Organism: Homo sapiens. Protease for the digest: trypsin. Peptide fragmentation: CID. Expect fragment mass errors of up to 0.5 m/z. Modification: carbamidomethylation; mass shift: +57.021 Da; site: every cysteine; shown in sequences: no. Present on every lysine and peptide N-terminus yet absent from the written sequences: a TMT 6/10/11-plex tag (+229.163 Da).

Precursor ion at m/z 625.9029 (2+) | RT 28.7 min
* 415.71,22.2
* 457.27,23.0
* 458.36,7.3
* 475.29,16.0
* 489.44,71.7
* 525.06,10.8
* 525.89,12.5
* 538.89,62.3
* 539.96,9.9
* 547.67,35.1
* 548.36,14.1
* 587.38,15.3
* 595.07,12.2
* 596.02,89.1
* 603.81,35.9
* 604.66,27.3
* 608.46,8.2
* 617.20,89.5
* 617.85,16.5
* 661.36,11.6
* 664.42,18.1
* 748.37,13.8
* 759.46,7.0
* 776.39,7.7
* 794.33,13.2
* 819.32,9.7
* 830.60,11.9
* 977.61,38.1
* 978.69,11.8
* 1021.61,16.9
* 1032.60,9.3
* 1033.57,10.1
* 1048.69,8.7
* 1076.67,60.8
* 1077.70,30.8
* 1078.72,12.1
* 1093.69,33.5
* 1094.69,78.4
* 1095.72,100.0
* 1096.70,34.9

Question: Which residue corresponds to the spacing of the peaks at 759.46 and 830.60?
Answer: The gap amounts to 71.14; the matching residue is alanine (A) at residue mass 71.04.

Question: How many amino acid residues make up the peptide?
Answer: Number of residues: 7.

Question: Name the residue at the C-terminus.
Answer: Arginine (R)

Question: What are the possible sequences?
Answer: KTAAFVR (confidence 90%)

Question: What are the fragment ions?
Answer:
475.29,y4-NH3
489.44,b5++
538.89,b6++
587.38,b1
617.20,p-H2O++
664.42,y6
759.46,b3
830.60,b4
977.61,b5
978.69,b5 13C
1048.69,a6
1076.67,b6
1077.70,b6 13C

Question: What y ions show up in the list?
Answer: y6.

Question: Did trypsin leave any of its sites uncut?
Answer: Missed cleavages: 1; C-terminal to K1.

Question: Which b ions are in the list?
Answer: b1, b3, b4, b5 and b6.